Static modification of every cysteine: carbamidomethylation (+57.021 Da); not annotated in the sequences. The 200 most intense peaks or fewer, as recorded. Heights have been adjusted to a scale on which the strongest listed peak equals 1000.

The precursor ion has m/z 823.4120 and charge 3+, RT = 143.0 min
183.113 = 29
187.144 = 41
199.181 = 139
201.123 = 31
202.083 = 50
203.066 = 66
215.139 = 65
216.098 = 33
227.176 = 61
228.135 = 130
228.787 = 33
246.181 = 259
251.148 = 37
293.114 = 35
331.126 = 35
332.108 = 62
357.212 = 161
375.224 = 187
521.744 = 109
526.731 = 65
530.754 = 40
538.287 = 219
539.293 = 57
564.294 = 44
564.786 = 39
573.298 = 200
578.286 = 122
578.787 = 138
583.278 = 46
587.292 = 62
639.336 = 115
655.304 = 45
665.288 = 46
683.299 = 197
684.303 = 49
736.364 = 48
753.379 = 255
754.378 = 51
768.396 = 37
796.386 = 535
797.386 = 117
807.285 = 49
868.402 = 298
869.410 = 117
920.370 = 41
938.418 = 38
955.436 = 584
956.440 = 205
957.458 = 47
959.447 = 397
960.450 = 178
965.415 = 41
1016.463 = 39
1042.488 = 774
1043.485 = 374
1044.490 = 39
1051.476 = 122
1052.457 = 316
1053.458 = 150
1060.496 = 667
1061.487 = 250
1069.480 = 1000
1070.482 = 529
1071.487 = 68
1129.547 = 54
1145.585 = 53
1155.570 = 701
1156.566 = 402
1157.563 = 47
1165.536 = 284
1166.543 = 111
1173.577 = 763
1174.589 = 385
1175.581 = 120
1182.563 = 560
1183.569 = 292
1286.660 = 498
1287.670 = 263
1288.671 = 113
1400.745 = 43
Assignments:
246.181  y2
375.224  y3
538.287  y4
639.336  y5
753.379  y6
868.402  y7
955.436  y8
1069.480  y9
1182.563  y10
203.066  b2
332.108  b3
683.299  b6
796.386  b7
959.447  b8
1060.496  b9
530.754  b9^2+
1173.577  b10
587.292  b10^2+
1286.660  b11
357.212  y3-H2O
938.418  y8-NH3
1051.476  y9-H2O
1052.457  y9-NH3
526.731  y9-NH3^2+
1165.536  y10-NH3
583.278  y10-NH3^2+
665.288  b6-H2O
1042.488  b9-H2O
521.744  b9-H2O^2+
1155.570  b10-H2O
578.286  b10-H2O^2+
957.458  b17-NH3^2+
655.304  a6
1145.585  a10
187.144  internal LT-CO
199.181  internal LI-CO
202.083  internal NS
215.139  internal LT
216.098  internal NT
227.176  internal LI
228.135  internal LN
251.148  internal HL
293.114  internal YE
331.126  internal DNT
539.293  y4 isotope
578.787  b10-H2O^2+ isotope
684.303  b6 isotope
754.378  y6 isotope
797.386  b7 isotope
869.410  y7 isotope
956.440  y8 isotope
960.450  b8 isotope
1043.485  b9-H2O isotope
1044.490  b9-H2O 2nd isotope
1053.458  y9-NH3 isotope
1070.482  y9 isotope
1071.487  y9 2nd isotope
1156.566  b10-H2O isotope
1157.563  b10-H2O 2nd isotope
1166.543  y10-NH3 isotope
1174.589  b10 isotope
1183.569  y10 isotope
1287.670  b11 isotope
1288.671  b11 2nd isotope
Rank 1: SDELTHLYTLILNSDNTYEVK
How sure: 99%
Alternatives: none
Modifications: none
Molecular formula: C109H170N26O39
Calculated mass: 2467.2118 Da
Precursor mass error: +0.9 ppm
Backbone bonds with an ion: 16 of 20
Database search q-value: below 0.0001
Organism: Caenorhabditis elegans
Precursor neutral mass: 2467.214 Da
Order not fixed by the main ion series: S1-D2, L4-H6, V20-K21

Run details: In terms of species, the sample is from Caenorhabditis elegans. Conditions of this sample: material: whole animals, neuronal proteins labelled by TurboID; genotype: pan-neuronal pkc-1(A160E) gain of function; pan-neuronal TurboID; time: young adult; extract: streptavidin-enriched proteins, total peptides. Digestion of the proteins employed trypsin. Fragment spectra were generated by HCD and measured on Q Exactive HF.